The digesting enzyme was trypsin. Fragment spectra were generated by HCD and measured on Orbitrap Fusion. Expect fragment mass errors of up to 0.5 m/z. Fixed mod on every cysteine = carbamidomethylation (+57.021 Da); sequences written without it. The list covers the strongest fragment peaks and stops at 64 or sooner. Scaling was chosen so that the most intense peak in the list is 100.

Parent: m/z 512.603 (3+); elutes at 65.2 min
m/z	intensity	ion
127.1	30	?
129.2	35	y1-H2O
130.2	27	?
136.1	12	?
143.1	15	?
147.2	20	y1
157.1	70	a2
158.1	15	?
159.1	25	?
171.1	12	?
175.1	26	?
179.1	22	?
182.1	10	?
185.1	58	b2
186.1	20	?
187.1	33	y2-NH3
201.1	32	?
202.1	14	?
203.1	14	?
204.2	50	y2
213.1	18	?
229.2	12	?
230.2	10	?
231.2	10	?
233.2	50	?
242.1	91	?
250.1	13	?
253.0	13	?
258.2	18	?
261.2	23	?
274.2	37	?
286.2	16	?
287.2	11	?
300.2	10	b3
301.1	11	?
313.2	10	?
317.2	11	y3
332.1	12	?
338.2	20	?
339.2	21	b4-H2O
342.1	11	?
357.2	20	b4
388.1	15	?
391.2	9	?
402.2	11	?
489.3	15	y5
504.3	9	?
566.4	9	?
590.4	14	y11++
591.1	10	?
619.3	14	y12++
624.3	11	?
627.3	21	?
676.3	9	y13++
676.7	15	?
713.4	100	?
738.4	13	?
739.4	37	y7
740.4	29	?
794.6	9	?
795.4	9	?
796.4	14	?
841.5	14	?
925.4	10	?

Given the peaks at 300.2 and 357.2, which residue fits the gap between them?
The residue matching the gap of 57.0 is glycine (G), residue mass 57.0.

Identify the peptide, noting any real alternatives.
{"LADGPDEVHLTAIGK": "99%"}

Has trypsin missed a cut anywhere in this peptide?
Missed sites: 0.